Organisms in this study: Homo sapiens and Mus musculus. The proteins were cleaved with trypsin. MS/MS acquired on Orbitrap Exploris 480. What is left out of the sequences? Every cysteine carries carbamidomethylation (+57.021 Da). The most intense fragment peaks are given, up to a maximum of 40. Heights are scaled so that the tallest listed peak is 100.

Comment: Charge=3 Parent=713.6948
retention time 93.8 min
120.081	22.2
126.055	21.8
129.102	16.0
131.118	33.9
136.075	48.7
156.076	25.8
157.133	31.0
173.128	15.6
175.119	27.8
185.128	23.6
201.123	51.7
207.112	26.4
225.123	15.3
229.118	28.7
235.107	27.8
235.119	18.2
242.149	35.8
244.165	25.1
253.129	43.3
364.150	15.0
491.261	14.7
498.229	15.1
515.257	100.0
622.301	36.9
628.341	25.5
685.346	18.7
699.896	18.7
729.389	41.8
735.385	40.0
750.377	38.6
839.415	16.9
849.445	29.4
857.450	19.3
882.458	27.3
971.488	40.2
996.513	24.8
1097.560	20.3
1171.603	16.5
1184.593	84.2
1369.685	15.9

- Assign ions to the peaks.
  y1 (175.119); y4 (515.257); y5 (628.341); y6 (729.389); y7 (857.450); y8 (971.488); y10 (1171.603); b2 (235.107); b3 (364.150); y4-17 (498.229); a2 (207.112); immonium F (120.081); immonium Y (136.075)

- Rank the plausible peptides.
  YAEFSSALVSINQTIPNER - 99%